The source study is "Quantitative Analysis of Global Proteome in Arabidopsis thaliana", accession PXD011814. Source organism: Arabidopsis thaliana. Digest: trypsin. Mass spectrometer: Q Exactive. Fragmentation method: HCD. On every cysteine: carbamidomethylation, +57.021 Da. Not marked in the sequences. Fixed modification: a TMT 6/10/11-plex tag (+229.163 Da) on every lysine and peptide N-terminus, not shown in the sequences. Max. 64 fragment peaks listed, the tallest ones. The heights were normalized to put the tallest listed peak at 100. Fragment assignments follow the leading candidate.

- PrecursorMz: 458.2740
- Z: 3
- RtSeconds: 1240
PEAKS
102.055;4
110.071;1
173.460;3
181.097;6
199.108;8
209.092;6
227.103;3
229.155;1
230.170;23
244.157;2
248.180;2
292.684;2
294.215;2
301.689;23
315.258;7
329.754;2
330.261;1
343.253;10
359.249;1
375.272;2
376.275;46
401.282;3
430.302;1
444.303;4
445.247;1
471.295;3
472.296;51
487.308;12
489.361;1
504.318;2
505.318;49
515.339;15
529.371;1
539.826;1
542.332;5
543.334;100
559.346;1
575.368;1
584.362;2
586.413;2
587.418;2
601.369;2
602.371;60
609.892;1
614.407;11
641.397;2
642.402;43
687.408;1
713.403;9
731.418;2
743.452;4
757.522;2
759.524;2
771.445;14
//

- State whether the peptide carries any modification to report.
  None.

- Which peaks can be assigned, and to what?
  376.275: y1, 505.318: y2, 602.371: y3, 301.689: y3++, 731.418: y4, 343.253: b1, 472.296: b2, 543.334: b3, 642.402: b4, 771.445: b5, 359.249: y1-NH3, 487.308: y2-H2O, 244.157: y2-H2O++, 584.362: y3-H2O, 292.684: y3-H2O++, 713.403: y4-H2O, 315.258: a1, 444.303: a2, 515.339: a3, 614.407: a4, 743.452: a5, 199.108: int(EP-CO), 209.092: int(EP-H2O), 227.103: int(EP), 102.055: Imm-E, 230.170: cleaved tag

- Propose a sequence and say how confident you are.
  IEAVEPEK [99%]

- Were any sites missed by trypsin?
  None were missed.

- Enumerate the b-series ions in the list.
  b1, b2, b3, b4 and b5.

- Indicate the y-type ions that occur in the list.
  y1, y2, y3 and y4.